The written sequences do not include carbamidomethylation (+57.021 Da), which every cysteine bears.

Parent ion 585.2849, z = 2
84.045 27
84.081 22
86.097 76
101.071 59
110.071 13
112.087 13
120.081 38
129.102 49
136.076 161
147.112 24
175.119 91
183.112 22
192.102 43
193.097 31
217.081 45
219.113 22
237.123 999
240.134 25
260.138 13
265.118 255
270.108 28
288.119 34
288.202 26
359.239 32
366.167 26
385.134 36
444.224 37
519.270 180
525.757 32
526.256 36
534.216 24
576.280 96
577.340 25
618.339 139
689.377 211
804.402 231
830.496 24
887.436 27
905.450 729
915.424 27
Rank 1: TYTDAVCALR
Reliability: 99%
Mods: only the fixed ones; Calculated mass: 1168.5547 Da; Intensity explained: 88%; Cleavages seen: 8 of 9; From protein: MICOS complex subunit MIC60 (NEZAVI_LOCUS7204, A0A9P0H8I2); Position in protein: 189-198; Observed mass: 1168.555 Da
Marked peaks:
175.12,y_1 +R
288.20,y_2 +L
359.24,y_3 +A
519.27,y_4 +C
618.34,y_5 +V
689.38,y_6 +A
804.40,y_7 +D
905.45,y_8 +T
265.12,b_2 +TY
366.17,b_3 +T
887.44,y_8-H2O
444.22,y_8-H2O²⁺
525.76,y_9-H2O²⁺
534.22,b_5-H2O
237.12,a_2
576.28,p-H2O²⁺
217.08,internal TD
270.11,internal TDA-H2O
288.12,internal TDA
86.10,immonium L/I
112.09,immonium R-NH3
136.08,immonium Y
526.26,y_9-H2O²⁺ iso1

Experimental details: Source organism: Nezara viridula. Digestion enzyme: trypsin. MS instrument: Q Exactive Plus.